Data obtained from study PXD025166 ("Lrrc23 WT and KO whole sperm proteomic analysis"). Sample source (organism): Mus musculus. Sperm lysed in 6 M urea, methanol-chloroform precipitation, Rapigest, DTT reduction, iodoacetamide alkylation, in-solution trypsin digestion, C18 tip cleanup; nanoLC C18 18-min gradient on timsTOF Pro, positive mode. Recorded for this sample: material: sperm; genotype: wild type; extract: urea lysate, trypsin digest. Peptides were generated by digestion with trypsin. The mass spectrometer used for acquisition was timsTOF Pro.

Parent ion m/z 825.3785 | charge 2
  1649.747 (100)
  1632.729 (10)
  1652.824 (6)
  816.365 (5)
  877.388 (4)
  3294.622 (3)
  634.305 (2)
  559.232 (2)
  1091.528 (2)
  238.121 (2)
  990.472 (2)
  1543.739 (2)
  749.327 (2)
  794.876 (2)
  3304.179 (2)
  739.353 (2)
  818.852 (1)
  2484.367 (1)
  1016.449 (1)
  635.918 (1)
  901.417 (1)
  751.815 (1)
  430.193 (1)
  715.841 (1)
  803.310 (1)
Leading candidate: [Carbamidomethyl]-DKEETIQDTQEEK [moderate, 75%]; else D[Carbamidomethyl]KEETIQDTQEEK [very weak, 10%]
Source protein: Band 4.1-like protein 2 (Epb41l2, O70318); Protein's organism: Mus musculus
Ion assignments (best match): b3 at 430.19, b4 at 559.23, y5 at 634.31, y12^2 at 739.35, y6 at 749.33, parent-H2O^2 at 816.37, y7 at 877.39, b7 at 901.42, y8 at 990.47, b8 at 1016.45, y9 at 1091.53, parent at 1649.75